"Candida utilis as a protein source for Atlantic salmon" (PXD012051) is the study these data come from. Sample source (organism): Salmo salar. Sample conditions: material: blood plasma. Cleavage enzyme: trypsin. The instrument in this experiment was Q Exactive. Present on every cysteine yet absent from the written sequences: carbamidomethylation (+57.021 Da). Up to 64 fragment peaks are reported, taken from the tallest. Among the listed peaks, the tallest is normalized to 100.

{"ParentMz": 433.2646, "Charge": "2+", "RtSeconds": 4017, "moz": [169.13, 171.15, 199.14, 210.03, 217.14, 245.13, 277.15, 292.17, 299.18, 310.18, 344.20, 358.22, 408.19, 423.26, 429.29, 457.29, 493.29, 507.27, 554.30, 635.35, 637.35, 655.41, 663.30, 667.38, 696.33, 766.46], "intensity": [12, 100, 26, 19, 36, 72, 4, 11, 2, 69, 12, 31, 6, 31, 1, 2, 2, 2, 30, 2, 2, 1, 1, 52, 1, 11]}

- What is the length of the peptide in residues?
  Residue count: 7.

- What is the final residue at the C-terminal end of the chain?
  K, that is, lysine.

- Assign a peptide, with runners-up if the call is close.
  VVIMLYK (prob. 0.99)

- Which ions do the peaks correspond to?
  171.15,a2
199.14,b2
217.14,int(IM-CO)
245.13,int(IM)
277.15,int(LY)
292.17,y2-H2O
310.18,y2
344.20,int(VIM)
358.22,int(IML)
408.19,int(MLY)
423.26,y3
457.29,int(VIML)
554.30,y4
667.38,y5
766.46,y6

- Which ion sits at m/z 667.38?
  That's y5 at m/z 667.38, in other words the last 5 residues (IMLYK), charge 1+.